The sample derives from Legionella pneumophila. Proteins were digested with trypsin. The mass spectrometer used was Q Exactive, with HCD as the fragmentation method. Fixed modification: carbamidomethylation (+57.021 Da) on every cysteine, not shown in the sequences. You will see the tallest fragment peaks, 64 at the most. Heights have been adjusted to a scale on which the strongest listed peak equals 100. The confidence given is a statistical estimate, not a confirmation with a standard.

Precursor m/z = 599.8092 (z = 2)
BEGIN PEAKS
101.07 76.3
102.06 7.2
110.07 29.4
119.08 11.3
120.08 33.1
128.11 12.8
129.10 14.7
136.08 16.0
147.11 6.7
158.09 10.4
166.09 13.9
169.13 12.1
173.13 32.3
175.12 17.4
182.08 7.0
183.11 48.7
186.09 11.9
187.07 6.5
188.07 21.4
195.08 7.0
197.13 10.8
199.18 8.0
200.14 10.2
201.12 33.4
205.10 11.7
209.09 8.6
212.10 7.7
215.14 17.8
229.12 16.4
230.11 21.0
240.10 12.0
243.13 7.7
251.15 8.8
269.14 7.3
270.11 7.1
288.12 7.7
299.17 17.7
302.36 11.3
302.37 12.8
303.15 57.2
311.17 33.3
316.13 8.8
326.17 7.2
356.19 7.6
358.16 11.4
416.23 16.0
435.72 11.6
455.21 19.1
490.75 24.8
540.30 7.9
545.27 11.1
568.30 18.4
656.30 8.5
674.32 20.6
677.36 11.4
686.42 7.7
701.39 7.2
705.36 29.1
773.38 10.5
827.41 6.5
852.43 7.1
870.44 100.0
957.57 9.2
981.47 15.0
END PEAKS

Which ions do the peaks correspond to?
y1: 166.09
y2: 303.15
y3: 416.23
y4: 545.27
y5: 674.32
y6: 773.38
y7: 870.44
y7++: 435.72
b2: 201.12
y5-H2O: 656.30
y7-H2O: 852.43
y8-NH3: 981.47
y8-H2O++: 490.75
b2-H2O: 183.11
b3-H2O: 311.17
a2: 173.13
int. PV-CO: 169.13
int. PV: 197.13
int. TQ-H2O: 212.10
int. EL-CO: 215.14
int. VE: 229.12
int. TQ: 230.11
int. EL: 243.13
int. LH: 251.15
int. PVE: 326.17
int. VEE: 358.16
int. PVEE: 455.21
int. PVEEL: 568.30
int. PVEELH: 705.36
Imm-Q: 101.07
Imm-E: 102.06
Imm-H: 110.07
Imm-F: 120.08

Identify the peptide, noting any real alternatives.
1) VTQPVEELHF | confident

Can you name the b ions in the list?
b2.

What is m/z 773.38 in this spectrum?
m/z 773.38 is identified as y6, representing the last 6 residues (VEELHF), charge 1+.

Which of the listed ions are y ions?
y1, y2, y3, y4, y5, y6 and y7.